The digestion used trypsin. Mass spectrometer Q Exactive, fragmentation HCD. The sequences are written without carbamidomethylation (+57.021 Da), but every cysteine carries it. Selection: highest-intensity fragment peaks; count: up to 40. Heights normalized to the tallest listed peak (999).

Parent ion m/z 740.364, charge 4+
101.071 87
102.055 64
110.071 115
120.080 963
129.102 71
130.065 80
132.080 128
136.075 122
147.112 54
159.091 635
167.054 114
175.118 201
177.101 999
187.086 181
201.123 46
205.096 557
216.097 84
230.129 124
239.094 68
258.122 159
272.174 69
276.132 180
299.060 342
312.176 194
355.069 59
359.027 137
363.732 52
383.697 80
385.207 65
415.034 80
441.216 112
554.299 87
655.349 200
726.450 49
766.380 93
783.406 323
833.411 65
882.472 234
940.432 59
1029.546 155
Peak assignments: 101.071 imm Q, 102.055 imm E, 110.071 imm H, 120.080 imm F, 159.091 imm W, 175.118 y_1, 177.101 a_2, 187.086 b_2-H2O, 201.123 SL internal, 205.096 b_2, 216.097 SQ internal, 258.122 b_3-H2O, 276.132 b_3, 312.176 y_2, 383.697 y_6-NH3++, 441.216 y_3, 554.299 y_4, 655.349 y_5, 766.380 y_6-NH3, 783.406 y_6, 882.472 y_7, 1029.546 y_8
Sequence: GFAWLDTGTHDSLIEASQFVQTIEHR
How sure: weak, 45%
Not ruled out: GFAWLDTGTHDSLLEASQFVQTIEHR [weak, 45%]
Mass alone cannot separate the I and L versions.
Measured neutral mass: 2957.427 Da